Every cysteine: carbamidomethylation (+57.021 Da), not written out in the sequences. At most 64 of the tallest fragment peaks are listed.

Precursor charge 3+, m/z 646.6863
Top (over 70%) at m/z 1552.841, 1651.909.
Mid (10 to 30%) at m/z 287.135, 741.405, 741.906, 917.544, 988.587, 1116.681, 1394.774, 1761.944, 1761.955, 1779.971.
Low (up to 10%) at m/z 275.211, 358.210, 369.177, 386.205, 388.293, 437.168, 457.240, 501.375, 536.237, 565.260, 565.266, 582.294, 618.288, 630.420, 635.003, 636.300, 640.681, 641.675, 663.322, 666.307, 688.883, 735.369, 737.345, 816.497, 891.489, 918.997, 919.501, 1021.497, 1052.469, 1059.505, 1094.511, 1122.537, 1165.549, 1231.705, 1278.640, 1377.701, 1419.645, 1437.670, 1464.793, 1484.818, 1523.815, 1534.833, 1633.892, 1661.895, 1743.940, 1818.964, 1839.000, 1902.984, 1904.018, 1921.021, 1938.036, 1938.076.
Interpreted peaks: y2 at 275.211 | b3 at 287.135 | a4 at 358.210 | b4-NH3 at 369.177 | b4 at 386.205 | y3 at 388.293 | internal-ASYD at 437.168 | b5 at 457.240 | y4 at 501.375 | y5 at 630.420 | parent-H2O(3+) at 640.681 | y11-H2O(2+) at 688.883 | y12(2+) at 741.405 | y12(2+) isotope at 741.906 | y6 at 816.497 | y7 at 917.544 | y16(2+) at 918.997 | y16(2+) isotope at 919.501 | y8 at 988.587 | b10 at 1021.497 | y9 at 1116.681 | b11 at 1122.537 | y10 at 1231.705 | y11 at 1394.774 | b13-H2O at 1419.645 | b13 at 1437.670 | y12-NH3 at 1464.793 | y13-H2O at 1534.833 | y13 at 1552.841 | y14-H2O at 1633.892 | y14 at 1651.909 | y15-H2O at 1761.955 | y15 at 1779.971 | y16-H2O at 1818.964 | parent at 1938.036
What it could be: {"TGQVASYDKATWELLKK": "99%"}
Elemental formula: C88H140N22O27 | Precursor error: +5.8 ppm | Bonds covered: 15 of 16 | Measured neutral mass: 1937.037 Da | Order not shown by the fragments: none

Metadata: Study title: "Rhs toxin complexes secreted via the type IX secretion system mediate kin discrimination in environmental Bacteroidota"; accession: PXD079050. Source species: Chryseobacterium nematophagum. Experimental condition: material: culture supernatant (secreted proteins); time: overnight culture; extract: TCA precipitation. Enzyme: trypsin. Mass spectrometer used: timsTOF HT.